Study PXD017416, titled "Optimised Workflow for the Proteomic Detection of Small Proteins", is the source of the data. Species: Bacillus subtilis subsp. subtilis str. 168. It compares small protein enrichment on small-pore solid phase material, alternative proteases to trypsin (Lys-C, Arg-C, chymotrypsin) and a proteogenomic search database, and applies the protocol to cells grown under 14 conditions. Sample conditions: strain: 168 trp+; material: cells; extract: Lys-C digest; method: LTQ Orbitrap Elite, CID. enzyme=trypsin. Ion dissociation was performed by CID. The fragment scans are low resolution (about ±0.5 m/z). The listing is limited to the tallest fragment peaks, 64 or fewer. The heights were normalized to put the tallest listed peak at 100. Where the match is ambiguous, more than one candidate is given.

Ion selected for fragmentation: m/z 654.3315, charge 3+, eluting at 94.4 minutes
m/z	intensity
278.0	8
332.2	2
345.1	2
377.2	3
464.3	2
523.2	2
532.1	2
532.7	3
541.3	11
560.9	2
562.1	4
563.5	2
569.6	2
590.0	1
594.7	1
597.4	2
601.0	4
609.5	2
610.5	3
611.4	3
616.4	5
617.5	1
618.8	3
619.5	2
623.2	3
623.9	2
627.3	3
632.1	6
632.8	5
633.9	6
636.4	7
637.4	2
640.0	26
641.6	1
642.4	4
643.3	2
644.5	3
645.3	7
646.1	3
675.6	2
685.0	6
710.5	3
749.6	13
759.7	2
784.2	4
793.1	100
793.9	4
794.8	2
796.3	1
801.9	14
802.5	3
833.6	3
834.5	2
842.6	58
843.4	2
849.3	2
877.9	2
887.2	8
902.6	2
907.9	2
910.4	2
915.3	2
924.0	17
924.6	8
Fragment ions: 685.0 [y11++], 749.6 [y12++], 793.1 [y13++], 842.6 [y14++], 924.0 [y15++], 278.0 [b2], 377.2 [b3], 907.9 [b15++]
Proposed peptide: [Carbamyl]-AYVSEDDHVLLFRPEK
Estimated confidence: fair
Runners-up: none in contention